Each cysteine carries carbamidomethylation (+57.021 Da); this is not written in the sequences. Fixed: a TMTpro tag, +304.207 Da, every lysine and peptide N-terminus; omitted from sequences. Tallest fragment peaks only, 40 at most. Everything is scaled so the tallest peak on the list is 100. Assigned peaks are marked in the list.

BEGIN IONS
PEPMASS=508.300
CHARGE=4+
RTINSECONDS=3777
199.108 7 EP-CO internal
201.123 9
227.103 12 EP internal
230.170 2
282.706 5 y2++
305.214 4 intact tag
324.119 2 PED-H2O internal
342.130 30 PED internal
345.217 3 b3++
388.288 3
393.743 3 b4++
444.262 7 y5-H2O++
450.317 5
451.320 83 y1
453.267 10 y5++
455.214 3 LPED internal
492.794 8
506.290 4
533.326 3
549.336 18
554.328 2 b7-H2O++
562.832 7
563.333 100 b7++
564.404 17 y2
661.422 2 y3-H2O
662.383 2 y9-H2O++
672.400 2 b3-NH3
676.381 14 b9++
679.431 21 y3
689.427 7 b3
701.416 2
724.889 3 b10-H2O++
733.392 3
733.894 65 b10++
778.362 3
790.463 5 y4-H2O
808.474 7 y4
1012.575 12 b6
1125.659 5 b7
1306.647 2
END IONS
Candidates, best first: {"RVEPPELPEDLK": 0.99}
Molecular formula: C79[13C]14H154N18[15N]4O27
Explained intensity: 86%
Protein match: Protein THEM6 (Them6, Q80ZW2)
Location: 171-182
Measured neutral mass: 2029.171 Da

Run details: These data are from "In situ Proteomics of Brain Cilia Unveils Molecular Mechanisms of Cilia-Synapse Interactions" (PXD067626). Sample origin: Mus musculus. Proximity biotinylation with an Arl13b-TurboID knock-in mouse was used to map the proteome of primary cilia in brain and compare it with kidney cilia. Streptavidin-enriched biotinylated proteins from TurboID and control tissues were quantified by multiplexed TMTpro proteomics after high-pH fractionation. Recorded for this sample: extract: streptavidin-enriched biotinylated proteins; fraction: fraction 5. Digest: trypsin. Precursor fragmentation: HCD.